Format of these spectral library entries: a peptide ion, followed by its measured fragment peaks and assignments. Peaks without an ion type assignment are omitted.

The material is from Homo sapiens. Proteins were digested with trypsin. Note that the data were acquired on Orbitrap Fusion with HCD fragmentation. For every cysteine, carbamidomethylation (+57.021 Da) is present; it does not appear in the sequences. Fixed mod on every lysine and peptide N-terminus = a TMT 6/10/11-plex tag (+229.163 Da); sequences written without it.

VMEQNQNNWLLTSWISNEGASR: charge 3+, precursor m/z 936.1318
[1619.826, 66] y14+
[1599.814, 58] b11+
[1486.724, 115] b10+
[1433.738, 393] y13+
[1373.644, 214] b9+
[1345.645, 64] a9+
[1320.653, 837] y12+
[1302.647, 85] y12-H2O+
[1207.569, 1000] y11+
[1187.567, 863] b8+
[1170.544, 127] b8-NH3+
[1159.568, 64] a8+
[1106.524, 691] y10+
[1088.513, 57] y10-H2O+
[1073.527, 306] b7+
[1019.490, 621] y9+
[959.483, 367] b6+
[833.412, 767] y8+
[831.422, 343] b5+
[814.404, 56] b5-NH3+
[720.327, 812] y7+
[717.381, 342] b4+
[633.296, 227] y6+
[589.321, 324] b3+
[519.253, 114] y5+
[460.280, 262] b2+
[390.210, 247] y4+
[329.238, 135] b1+
[300.170, 67] int. WL
[272.175, 101] int. WL-CO
[262.150, 92] y2+
[230.171, 130] whole tag
[175.119, 121] y1+
[159.092, 692] immonium W
Estimated probability: 99%

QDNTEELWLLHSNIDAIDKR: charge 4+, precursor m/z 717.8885
[1471.768, 89] b10+
[1358.679, 129] b9+
[1260.712, 117] y9+
[1245.595, 228] b8+
[1173.679, 50] y8+
[1169.087, 81] b18++
[1059.517, 1000] b7+
[1031.522, 65] a7+
[1019.508, 83] b15++
[946.548, 69] y6+
[946.433, 841] b6+
[918.435, 56] a6+
[905.519, 258] y13++
[831.528, 115] y5+
[817.389, 286] b5+
[812.474, 455] y12++
[803.966, 43] y12-NH3++
[789.396, 46] a5+
[755.932, 703] y11++
[747.422, 53] y11-NH3++
[713.383, 69] parent-H2O++++
[699.390, 983] y10++
[690.883, 104] y10-NH3++
[690.383, 80] y10-H2O++
[688.346, 152] b4+
[630.860, 577] y9++
[604.012, 75] y13+++
[587.340, 90] y8++
[587.304, 76] b3+
[541.983, 59] y12+++
[532.377, 296] y2+
[504.291, 84] y11+++
[473.256, 82] b2+
[466.595, 195] y10+++
[416.266, 363] y5++
[300.171, 69] int. LW
[272.173, 101] int. LW-CO
[266.692, 614] y2++
[251.151, 72] int. LH
[230.170, 120] whole tag
[225.098, 46] int. HS
[175.119, 96] y1+
[159.092, 752] immonium W
[110.071, 216] immonium H
[102.055, 119] immonium E
Estimated probability: 99%